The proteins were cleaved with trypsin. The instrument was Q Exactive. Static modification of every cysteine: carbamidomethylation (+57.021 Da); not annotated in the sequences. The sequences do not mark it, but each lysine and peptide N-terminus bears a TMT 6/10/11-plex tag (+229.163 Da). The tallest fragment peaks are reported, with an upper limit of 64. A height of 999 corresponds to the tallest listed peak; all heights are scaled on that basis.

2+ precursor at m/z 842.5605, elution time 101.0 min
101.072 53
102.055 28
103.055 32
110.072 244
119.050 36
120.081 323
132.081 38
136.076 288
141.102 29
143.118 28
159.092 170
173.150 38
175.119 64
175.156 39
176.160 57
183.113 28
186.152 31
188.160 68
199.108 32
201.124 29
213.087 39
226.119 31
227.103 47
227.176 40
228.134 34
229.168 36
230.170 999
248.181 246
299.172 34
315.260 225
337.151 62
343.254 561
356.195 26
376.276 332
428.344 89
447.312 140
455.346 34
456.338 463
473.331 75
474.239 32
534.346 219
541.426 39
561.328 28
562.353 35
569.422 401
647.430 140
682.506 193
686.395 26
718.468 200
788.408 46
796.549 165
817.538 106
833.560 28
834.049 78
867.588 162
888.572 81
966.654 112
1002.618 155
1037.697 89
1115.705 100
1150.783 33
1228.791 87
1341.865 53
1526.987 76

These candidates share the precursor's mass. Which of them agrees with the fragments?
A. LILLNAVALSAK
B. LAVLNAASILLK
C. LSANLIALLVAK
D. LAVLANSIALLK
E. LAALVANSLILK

A; LILLNAVALSAK. Ion types: b and y; matched: 20 for A, 3 for B, 4 for C, 3 for D and 3 for E.

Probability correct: 99%
Fragment ions: 376.276 [y1] | 447.312 [y2] | 534.346 [y3] | 647.430 [y4] | 718.468 [y5] | 817.538 [y6] | 888.572 [y7] | 1002.618 [y8] | 1115.705 [y9] | 1228.791 [y10] | 1341.865 [y11] | 343.254 [b1] | 456.338 [b2] | 569.422 [b3] | 682.506 [b4] | 796.549 [b5] | 867.588 [b6] | 966.654 [b7] | 1037.697 [b8] | 1150.783 [b9] | 315.260 [a1] | 428.344 [a2] | 541.426 [a3] | 833.560 [p-H2O^2+] | 834.049 [p-NH3^2+] | 183.113 [internal LS-H2O] | 201.124 [internal LS] | 227.176 [internal IL] | 228.134 [internal LN] | 299.172 [internal LNA] | 356.195 [internal NAVA] | 230.170 [intact tag]